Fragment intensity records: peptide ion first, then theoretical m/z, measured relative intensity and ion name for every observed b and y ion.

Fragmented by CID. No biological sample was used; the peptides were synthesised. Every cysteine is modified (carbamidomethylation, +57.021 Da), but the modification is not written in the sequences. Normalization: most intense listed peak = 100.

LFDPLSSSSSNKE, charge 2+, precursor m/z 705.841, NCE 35
261.160 [11] <b2>
276.155 [2] <y2>
326.151 [3] <y6^2>
369.667 [2] <y7^2>
376.187 [36] <b3>
390.198 [3] <y3>
413.183 [3] <y8^2>
473.239 [4] <b4>
477.230 [6] <y4>
518.251 [26] <y10^2>
564.262 [11] <y5>
575.765 [29] <y11^2>
586.324 [20] <b5>
632.314 [8] <b12^2>
649.299 [15] <y12^2>
651.294 [15] <y6>
673.356 [20] <b6>
738.326 [23] <y7>
760.388 [10] <b7>
825.358 [36] <y8>
847.420 [7] <b8>
934.452 [4] <b9>
938.443 [6] <y9>
1021.484 [3] <b10>
1035.495 [100] <y10>
1135.527 [5] <b11>
1150.522 [64] <y11>
1263.622 [2] <b12>
1297.591 [3] <y12>

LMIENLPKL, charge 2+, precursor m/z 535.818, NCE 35
245.132 [28] <b2>
260.197 [6] <y2>
357.250 [52] <y3>
358.216 [12] <b3>
413.755 [10] <y7^2>
470.334 [15] <y4>
479.276 [8] <y8^2>
487.258 [6] <b4>
584.377 [19] <y5>
601.301 [6] <b5>
713.419 [28] <y6>
714.385 [33] <b6>
811.438 [4] <b7>
826.503 [100] <y7>
939.533 [3] <b8>
957.544 [5] <y8>

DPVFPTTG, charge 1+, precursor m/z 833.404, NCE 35
278.135 [1] <y3>
312.155 [14] <b3>
375.187 [100] <y4>
459.224 [47] <b4>
522.256 [62] <y5>
556.277 [5] <b5>
621.324 [2] <y6>
657.324 [10] <b6>
718.377 [2] <y7>
758.372 [50] <b7>

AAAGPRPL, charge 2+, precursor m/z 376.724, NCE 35
132.102 [2] <y1>
143.081 [34] <b2>
214.119 [17] <b3>
229.155 [9] <y2>
241.658 [10] <y4^2>
270.169 [2] <y5^2>
271.140 [36] <b4>
305.687 [62] <y6^2>
311.177 [7] <b7^2>
341.206 [8] <y7^2>
368.193 [16] <b5>
482.309 [70] <y4>
524.294 [8] <b6>
539.330 [49] <y5>
610.367 [100] <y6>
681.404 [2] <y7>

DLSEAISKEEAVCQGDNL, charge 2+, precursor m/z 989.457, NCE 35
418.193 [1] <y4>
516.230 [3] <b5>
546.252 [6] <y5>
629.314 [5] <b6>
706.282 [73] <y6>
716.346 [4] <b7>
780.864 [1] <b14^2>
805.351 [12] <y7>
809.375 [2] <b15^2>
844.441 [2] <b8>
866.888 [3] <b16^2>
875.402 [4] <y16^2>
876.388 [16] <y8>
923.910 [7] <b17^2>
931.944 [5] <y17^2>
973.484 [6] <b9>
1005.431 [2] <y9>
1102.526 [19] <b10>
1134.473 [4] <y10>
1173.563 [19] <b11>
1262.568 [3] <y11>
1272.632 [100] <b12>
1349.600 [8] <y12>
1432.662 [8] <b13>
1462.684 [2] <y13>
1560.721 [5] <b14>
1732.769 [1] <b16>

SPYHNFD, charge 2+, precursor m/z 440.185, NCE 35
134.045 [18] <y1>
185.092 [18] <b2>
281.113 [26] <y2>
300.132 [5] <b5^2>
348.155 [33] <b3>
373.666 [100] <b6^2>
395.156 [13] <y3>
396.669 [100] <y6^2>
485.214 [15] <b4>
532.215 [23] <y4>
599.257 [33] <b5>
695.278 [49] <y5>
746.326 [67] <b6>
792.331 [5] <y6>

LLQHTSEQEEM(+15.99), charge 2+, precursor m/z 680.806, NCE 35
227.175 [3] <b2>
295.096 [24] <y2>
355.234 [3] <b3>
424.138 [14] <y3>
469.241 [3] <b8^2>
492.293 [11] <b4>
533.762 [27] <b9^2>
552.197 [29] <y4>
567.722 [12] <y9^2>
593.341 [17] <b5>
598.283 [40] <b10^2>
624.264 [5] <y10^2>
768.272 [9] <y6>
809.415 [54] <b7>
869.319 [10] <y7>
937.474 [86] <b8>
1006.378 [8] <y8>
1066.516 [83] <b9>
1134.437 [7] <y9>
1195.559 [100] <b10>

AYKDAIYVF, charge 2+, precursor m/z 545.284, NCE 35
166.086 [23] <y1>
235.108 [14] <b2>
265.155 [41] <y2>
363.203 [5] <b3>
413.211 [11] <b7^2>
428.218 [53] <y3>
462.745 [100] <b8^2>
478.230 [3] <b4>
509.766 [2] <y8^2>
662.351 [67] <b6>
727.366 [5] <y6>
825.414 [77] <b7>
855.461 [18] <y7>
924.483 [88] <b8>

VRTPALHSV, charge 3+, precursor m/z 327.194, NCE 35
179.116 [2] <b3^2>
205.118 [6] <y2>
228.134 [26] <y4^2>
256.177 [5] <b2>
263.653 [38] <y5^2>
312.179 [100] <y6^2>
319.703 [2] <b6^2>
342.177 [4] <y3>
357.224 [9] <b3>
362.703 [6] <y7^2>
388.232 [4] <b7^2>
431.748 [7] <b8^2>
440.754 [18] <y8^2>
455.261 [57] <y4>
525.314 [3] <b5>
526.298 [13] <y5>
623.351 [2] <y6>

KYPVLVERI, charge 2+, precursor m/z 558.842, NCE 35
288.203 [2] <y2>
292.166 [17] <b2>
413.263 [19] <y7^2>
417.246 [3] <y3>
488.287 [2] <b4>
493.295 [9] <b8^2>
494.795 [50] <y8^2>
516.314 [7] <y4>
601.371 [1] <b5>
629.398 [12] <y5>
728.466 [4] <y6>
825.519 [100] <y7>
829.482 [1] <b7>
988.583 [19] <y8>

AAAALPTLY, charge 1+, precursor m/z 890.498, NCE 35
285.156 [1] <b4>
295.165 [4] <y2>
398.240 [10] <b5>
493.266 [100] <y4>
495.293 [1] <b6>
596.340 [28] <b7>
606.350 [10] <y5>
677.387 [3] <y6>
709.424 [94] <b8>
748.424 [2] <y7>